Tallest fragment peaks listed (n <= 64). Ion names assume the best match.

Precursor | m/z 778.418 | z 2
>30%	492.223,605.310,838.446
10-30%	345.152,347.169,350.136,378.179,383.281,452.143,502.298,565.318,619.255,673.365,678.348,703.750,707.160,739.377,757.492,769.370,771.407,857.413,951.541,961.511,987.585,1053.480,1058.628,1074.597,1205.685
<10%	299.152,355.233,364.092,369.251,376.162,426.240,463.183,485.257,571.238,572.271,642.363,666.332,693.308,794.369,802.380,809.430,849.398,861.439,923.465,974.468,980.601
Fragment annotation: b3 (378.179), b4 (492.223), b5 (605.310), y7 (739.377), y8 (838.446), y9 (951.541)
Proposed peptide: (+26)-FGFNLLVGGFFSPK
Reliability: tentative, 40%
Alternatives: another sequence or form - tentative, 60%

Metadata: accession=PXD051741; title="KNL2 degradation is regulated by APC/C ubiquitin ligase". Source species: Arabidopsis thaliana. Recorded for this sample: extract: IgG bead affinity purification, in-gel tryptic digest. Digest: trypsin. The instrument used was maXis.